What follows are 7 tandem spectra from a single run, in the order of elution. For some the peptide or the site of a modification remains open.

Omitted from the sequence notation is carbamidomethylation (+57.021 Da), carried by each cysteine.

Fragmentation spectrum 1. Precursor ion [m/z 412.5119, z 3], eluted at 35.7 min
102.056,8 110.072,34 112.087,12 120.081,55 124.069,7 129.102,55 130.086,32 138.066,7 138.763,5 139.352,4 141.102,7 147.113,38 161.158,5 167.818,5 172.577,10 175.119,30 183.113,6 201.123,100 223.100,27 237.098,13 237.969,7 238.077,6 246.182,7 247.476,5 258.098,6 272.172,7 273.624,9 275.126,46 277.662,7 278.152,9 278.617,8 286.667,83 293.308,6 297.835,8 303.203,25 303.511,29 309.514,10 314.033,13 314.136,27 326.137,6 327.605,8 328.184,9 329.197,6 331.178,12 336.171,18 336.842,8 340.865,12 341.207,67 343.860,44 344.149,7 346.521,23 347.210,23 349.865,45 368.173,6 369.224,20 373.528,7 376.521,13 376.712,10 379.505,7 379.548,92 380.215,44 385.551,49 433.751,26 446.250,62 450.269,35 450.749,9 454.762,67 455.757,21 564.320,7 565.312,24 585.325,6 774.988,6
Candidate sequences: {"HHS(+79.97)ETNFGVK": "secure, 98%"}
PTMs: phosphorylation on S3 | Precursor error: +0.5 ppm | Share of listed intensity explained: 25% | Residues whose order the peaks leave open: S3-T5
Peak labels:
| m/z | ion |
|---|---|
| 102.056 | E immonium |
| 110.072 | H immonium |
| 120.081 | F immonium |
| 129.102 | y1-H2O |
| 130.086 | y1-NH3 |
| 138.066 | b2(2+) |
| 147.113 | y1 |
| 172.577 | b3-H3PO4(2+) |
| 237.098 | b4-H3PO4(2+) |
| 246.182 | y2 |
| 275.126 | b2 |
| 303.203 | y3 |
| 327.605 | b5-H2O(2+) |
| 344.149 | b3-H3PO4 |
| 450.269 | y4 |
| 564.320 | y5 |

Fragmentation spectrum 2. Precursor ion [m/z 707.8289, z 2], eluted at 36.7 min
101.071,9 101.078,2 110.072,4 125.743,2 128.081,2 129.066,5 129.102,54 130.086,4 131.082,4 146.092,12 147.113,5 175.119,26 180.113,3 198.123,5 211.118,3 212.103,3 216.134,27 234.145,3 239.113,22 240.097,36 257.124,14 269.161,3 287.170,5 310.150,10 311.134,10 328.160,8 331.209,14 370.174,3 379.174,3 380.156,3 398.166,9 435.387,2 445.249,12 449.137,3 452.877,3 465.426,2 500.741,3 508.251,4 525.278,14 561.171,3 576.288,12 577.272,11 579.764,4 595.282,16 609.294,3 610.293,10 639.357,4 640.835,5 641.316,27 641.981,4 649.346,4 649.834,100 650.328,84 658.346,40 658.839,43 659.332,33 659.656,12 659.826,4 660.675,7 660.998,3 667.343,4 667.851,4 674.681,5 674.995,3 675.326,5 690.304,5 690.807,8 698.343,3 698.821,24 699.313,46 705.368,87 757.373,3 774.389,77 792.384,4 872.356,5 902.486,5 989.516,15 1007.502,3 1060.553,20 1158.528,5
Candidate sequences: {"QQASKS(+79.97)PYNGVR": "secure, 99%"}
PTMs: phosphorylation on S6 | Precursor error: +2.2 ppm | Share of listed intensity explained: 50% | Residues whose order the peaks leave open: P7-Y8, G10-V11
Peak labels:
| m/z | ion |
|---|---|
| 101.071 | a1 |
| 175.119 | y1 |
| 198.123 | int(SK-H2O) |
| 216.134 | int(SK) |
| 239.113 | b2-H2O |
| 240.097 | b2-NH3 |
| 257.124 | b2 |
| 269.161 | int(ASK-H2O) |
| 287.170 | int(ASK) |
| 310.150 | b3-H2O |
| 311.134 | b3-NH3 |
| 328.160 | b3 |
| 331.209 | y3 |
| 398.166 | b4-NH3 |
| 445.249 | y4 |
| 500.741 | y8(2+) |
| 525.278 | b5-H2O |
| 579.764 | y10(2+) |
| 658.839 | p-H3PO4(2+) |
| 698.821 | p-H2O(2+) |
| 699.313 | p-NH3(2+) |
| 705.368 | y6 |
| 774.389 | y7-H3PO4 |
| 872.356 | y7 |
| 902.486 | y8-H3PO4 |
| 989.516 | y9-H3PO4 |
| 1060.553 | y10-H3PO4 |
| 1158.528 | y10 |

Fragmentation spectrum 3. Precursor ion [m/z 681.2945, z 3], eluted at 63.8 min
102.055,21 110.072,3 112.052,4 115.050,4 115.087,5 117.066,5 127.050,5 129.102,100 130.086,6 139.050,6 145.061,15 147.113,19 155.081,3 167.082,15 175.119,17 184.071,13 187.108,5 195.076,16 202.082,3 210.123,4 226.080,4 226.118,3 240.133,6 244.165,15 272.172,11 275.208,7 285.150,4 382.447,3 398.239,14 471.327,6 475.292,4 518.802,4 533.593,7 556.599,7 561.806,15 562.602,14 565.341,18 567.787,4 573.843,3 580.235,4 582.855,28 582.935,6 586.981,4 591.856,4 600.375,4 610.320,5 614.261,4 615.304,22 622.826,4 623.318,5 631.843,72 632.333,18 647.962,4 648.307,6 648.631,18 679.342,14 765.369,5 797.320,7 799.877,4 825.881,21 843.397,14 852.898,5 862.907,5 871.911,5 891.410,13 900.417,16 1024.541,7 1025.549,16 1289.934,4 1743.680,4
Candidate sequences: {"GSGGSS(+79.97)GDELREDDEPVKK": "probable, 90%", "GSGGS(+79.97)SGDELREDDEPVKK": "outside chance, 5%"}
PTMs: phosphorylation on S6 | Precursor error: -1.0 ppm | Share of listed intensity explained: 36% | Residues whose order the peaks leave open: G1-S2, G4-S6, G7-D8, E9-D14, P16-V17
Peak labels for the first candidate:
| m/z | ion |
|---|---|
| 102.055 | E immonium |
| 117.066 | a2 |
| 127.050 | b2-H2O |
| 129.102 | y1-H2O |
| 130.086 | y1-NH3 |
| 145.061 | b2 |
| 147.113 | y1 |
| 184.071 | b3-H2O |
| 202.082 | b3 |
| 275.208 | y2 |
| 471.327 | y4 |
| 600.375 | y5 |
| 648.631 | p-H3PO4(3+) |
| 679.342 | y11(2+) |
| 765.369 | y13(2+) |
| 799.877 | y14-H3PO4(2+) |
| 843.397 | y15-H3PO4(2+) |
| 871.911 | y16-H3PO4(2+) |
| 900.417 | y17-H3PO4(2+) |

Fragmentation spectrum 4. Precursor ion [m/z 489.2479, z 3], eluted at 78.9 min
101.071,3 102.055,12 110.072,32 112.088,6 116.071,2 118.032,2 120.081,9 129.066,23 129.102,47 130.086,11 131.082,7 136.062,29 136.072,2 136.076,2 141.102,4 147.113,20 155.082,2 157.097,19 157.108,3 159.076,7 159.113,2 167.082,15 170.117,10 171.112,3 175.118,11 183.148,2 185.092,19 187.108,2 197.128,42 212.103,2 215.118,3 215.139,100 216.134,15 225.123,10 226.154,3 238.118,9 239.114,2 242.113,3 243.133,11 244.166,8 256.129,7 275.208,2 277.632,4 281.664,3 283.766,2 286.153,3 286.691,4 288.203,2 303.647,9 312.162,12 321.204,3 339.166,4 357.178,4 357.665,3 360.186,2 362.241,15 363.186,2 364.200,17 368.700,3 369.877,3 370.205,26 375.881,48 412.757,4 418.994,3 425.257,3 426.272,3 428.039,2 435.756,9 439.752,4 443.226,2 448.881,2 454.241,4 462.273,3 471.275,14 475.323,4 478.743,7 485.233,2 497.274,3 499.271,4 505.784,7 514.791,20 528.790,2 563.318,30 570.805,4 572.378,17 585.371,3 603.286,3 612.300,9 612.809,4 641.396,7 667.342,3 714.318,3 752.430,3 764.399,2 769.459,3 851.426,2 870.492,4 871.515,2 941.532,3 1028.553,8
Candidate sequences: {"EIPSATQS(+79.97)PISKK": "secure, 98%"}
PTMs: phosphorylation on S8 | Precursor error: -0.4 ppm | Share of listed intensity explained: 42% | Residues whose order the peaks leave open: E1-I2, P3-S8
Peak labels:
| m/z | ion |
|---|---|
| 101.071 | Q immonium |
| 102.055 | a1 |
| 129.102 | y1-H2O |
| 130.086 | y1-NH3 |
| 147.113 | y1 |
| 215.139 | a2 |
| 225.123 | b2-H2O |
| 238.118 | int(PSA-H2O) |
| 243.133 | b2 |
| 256.129 | int(PSA) |
| 275.208 | y2 |
| 286.691 | y5(2+) |
| 321.204 | y6-H3PO4(2+) |
| 357.178 | int(PSAT) |
| 362.241 | y3 |
| 426.272 | int(PISK) |
| 435.756 | y8-H3PO4(2+) |
| 471.275 | y9-H3PO4(2+) |
| 475.323 | y4 |
| 485.233 | int(PSATQ) |
| 514.791 | y10-H3PO4(2+) |
| 563.318 | y11-H3PO4(2+) |
| 572.378 | y5 |
| 612.300 | y11(2+) |
| 641.396 | y6-H3PO4 |
| 769.459 | y7-H3PO4 |
| 941.532 | y9-H3PO4 |

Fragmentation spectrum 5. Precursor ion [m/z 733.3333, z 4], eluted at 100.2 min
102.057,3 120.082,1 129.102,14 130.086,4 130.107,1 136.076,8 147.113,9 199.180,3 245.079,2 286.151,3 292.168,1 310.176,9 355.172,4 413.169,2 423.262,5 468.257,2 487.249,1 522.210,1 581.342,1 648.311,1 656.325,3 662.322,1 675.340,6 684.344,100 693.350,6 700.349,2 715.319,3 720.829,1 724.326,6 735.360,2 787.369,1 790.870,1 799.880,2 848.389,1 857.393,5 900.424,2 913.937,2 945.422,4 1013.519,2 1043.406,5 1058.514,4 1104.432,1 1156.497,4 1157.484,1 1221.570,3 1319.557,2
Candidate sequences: {"S(+79.97)RTSSFTEQLDEGTPNRENASTHASK": "outside chance, 25%", "SRTS(+79.97)SFTEQLDEGTPNRENASTHASK": "outside chance, 25%", "SRTSS(+79.97)FTEQLDEGTPNRENASTHASK": "outside chance, 20%", "SRT(+79.97)SSFTEQLDEGTPNRENASTHASK": "outside chance, 10%"}
Peak labels for the first candidate:
| m/z | ion |
|---|---|
| 120.082 | F immonium |
| 129.102 | y1-H2O |
| 130.086 | y1-NH3 |
| 130.107 | y1-H2O 13C |
| 147.113 | y1 |
| 245.079 | int(DE) |
| 286.151 | int(RE) |
| 648.311 | b6-H3PO4 |
| 656.325 | y12(2+) |
| 735.360 | y14(2+) |
| 790.870 | y15-H2O(2+) |
| 799.880 | y15(2+) |
| 848.389 | y16-H2O(2+) |
| 857.393 | y16(2+) |
| 913.937 | y17(2+) |
| 1104.432 | b9 |

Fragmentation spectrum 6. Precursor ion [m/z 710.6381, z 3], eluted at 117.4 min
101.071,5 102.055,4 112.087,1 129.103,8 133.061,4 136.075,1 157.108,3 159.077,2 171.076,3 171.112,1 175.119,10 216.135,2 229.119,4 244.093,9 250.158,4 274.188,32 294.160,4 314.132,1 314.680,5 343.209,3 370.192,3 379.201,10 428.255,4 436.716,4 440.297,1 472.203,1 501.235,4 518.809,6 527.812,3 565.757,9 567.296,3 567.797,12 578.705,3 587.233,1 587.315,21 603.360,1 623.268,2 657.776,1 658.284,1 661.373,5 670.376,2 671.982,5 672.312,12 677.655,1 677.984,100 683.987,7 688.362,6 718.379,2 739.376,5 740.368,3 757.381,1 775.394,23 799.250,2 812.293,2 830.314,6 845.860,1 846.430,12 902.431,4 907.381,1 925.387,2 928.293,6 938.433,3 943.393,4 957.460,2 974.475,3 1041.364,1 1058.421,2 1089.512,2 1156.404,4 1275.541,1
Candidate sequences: {"DGSKS(+79.97)EDELDQASTPTDVR": "favoured, 65%", "DGS(+79.97)KSEDELDQASTPTDVR": "outside chance, 30%"}
Peak labels for the first candidate:
| m/z | ion |
|---|---|
| 101.071 | Q immonium |
| 102.055 | E immonium |
| 112.087 | R-NH3 immonium |
| 157.108 | y1-H2O |
| 159.077 | int(AS) |
| 175.119 | y1 |
| 216.135 | int(SK) |
| 229.119 | int(LD) |
| 244.093 | int(DQ) |
| 274.188 | y2 |
| 294.160 | y5(2+) |
| 314.132 | int(PTD) |
| 472.203 | b9-H3PO4(2+) |
| 578.705 | b10(2+) |
| 587.315 | y5 |
| 688.362 | y6 |
| 757.381 | y7-H2O |
| 775.394 | y7 |
| 799.250 | b7 |
| 830.314 | b8-H3PO4 |
| 846.430 | y8 |
| 928.293 | b8 |
| 943.393 | b9-H3PO4 |
| 957.460 | y9-NH3 |
| 1058.421 | b10-H3PO4 |
| 1089.512 | y10 |
| 1156.404 | b10 |

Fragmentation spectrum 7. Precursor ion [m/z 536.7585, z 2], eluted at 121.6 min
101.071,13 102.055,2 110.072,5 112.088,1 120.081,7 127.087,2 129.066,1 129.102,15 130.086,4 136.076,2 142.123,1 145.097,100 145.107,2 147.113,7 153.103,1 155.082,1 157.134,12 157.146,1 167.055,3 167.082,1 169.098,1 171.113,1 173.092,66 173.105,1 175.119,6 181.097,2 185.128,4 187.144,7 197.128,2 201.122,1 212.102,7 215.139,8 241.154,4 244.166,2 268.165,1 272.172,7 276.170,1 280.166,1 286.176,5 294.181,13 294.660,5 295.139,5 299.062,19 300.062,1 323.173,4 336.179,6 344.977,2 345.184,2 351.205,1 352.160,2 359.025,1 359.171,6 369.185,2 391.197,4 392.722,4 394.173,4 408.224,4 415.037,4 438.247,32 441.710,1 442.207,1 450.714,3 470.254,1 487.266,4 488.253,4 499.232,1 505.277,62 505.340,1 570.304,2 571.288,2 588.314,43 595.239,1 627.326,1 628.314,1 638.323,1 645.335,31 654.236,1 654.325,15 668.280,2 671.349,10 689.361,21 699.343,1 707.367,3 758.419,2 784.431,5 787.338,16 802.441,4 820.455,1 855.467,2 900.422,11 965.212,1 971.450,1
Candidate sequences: {"TAITT(+79.97)PNFK": "secure, 99%"}
PTMs: phosphorylation on T5 | Precursor error: +2.1 ppm | Share of listed intensity explained: 66% | Residues whose order the peaks leave open: T1-A2, T4-T5
Peak labels:
| m/z | ion |
|---|---|
| 120.081 | F immonium |
| 129.102 | y1-H2O |
| 130.086 | y1-NH3 |
| 145.097 | a2 |
| 147.113 | y1 |
| 155.082 | b2-H2O |
| 157.134 | int(AI-CO) |
| 173.092 | b2 |
| 185.128 | int(AI) |
| 187.144 | int(IT-CO) |
| 197.128 | int(IT-H2O) |
| 212.102 | int(PN) |
| 215.139 | int(IT) |
| 268.165 | b3-H2O |
| 276.170 | y2-H2O |
| 286.176 | b3 |
| 294.181 | y2 |
| 294.660 | y5-H3PO4(2+) |
| 345.184 | y6-H3PO4(2+) |
| 359.171 | int(PNF) |
| 391.197 | y3-NH3 |
| 394.173 | y6(2+) |
| 408.224 | y3 |
| 441.710 | y7-H2O(2+) |
| 450.714 | y7(2+) |
| 487.266 | y4-H2O |
| 488.253 | y4-NH3 |
| 505.277 | y4 |
| 588.314 | y5-H3PO4 |
| 668.280 | y5-H2O |
| 689.361 | y6-H3PO4 |
| 787.338 | y6 |
| 802.441 | y7-H3PO4 |
| 900.422 | y7 |

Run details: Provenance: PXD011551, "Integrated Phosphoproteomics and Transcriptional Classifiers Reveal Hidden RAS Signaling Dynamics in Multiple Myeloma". Sample species: Homo sapiens. Conditions of this sample: health: multiple myeloma; strain: MM.1S; extract: phosphopeptide enrichment (Fe3+-IMAC). The proteins were cleaved with trypsin. Acquisition details: instrument Q Exactive Plus, fragmentation HCD.